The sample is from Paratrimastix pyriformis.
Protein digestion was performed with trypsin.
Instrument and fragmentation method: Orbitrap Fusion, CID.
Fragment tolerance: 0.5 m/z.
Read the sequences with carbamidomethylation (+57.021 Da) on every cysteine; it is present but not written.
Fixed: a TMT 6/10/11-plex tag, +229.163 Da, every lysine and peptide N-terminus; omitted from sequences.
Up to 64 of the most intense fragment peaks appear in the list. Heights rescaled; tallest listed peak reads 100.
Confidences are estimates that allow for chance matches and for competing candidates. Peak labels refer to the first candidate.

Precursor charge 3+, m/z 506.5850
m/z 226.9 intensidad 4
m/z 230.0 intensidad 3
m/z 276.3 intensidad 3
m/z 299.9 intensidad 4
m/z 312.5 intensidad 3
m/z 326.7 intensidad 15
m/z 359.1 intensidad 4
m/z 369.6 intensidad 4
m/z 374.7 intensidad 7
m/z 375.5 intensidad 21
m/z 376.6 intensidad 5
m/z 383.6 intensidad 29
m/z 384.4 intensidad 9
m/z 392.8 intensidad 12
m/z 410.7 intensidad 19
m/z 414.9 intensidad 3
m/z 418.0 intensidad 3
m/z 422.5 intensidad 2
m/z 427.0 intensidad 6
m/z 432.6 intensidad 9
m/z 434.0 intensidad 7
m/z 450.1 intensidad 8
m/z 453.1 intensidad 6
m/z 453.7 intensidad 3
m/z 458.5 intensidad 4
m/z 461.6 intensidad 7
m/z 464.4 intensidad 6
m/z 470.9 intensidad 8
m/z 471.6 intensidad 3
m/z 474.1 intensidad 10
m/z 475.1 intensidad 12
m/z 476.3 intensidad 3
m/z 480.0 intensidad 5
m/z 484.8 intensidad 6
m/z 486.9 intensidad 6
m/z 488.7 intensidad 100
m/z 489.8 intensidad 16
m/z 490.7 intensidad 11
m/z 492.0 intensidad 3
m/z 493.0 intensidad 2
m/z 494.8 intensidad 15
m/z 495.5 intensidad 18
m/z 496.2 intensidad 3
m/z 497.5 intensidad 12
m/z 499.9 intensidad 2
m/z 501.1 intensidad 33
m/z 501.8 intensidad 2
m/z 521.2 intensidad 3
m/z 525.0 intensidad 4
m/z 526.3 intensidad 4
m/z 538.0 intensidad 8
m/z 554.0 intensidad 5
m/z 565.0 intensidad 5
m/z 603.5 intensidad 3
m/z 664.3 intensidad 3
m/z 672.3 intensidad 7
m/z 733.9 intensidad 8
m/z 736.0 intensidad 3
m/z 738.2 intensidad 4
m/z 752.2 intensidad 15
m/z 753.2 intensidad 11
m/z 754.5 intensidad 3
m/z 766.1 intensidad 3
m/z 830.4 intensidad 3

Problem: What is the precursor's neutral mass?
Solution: With 1.00728 as the proton mass, (m/z − 1.00728) × 3 = 1516.733 Da.

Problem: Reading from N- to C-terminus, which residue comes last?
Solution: R, that is, arginine.

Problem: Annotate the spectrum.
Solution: 526.3 = y4 | 752.2 = y6 | 326.7 = b4(2+) | 383.6 = b5(2+) | 432.6 = b6(2+)

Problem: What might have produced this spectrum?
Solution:
1) GNHNNPEDVHR: 0.95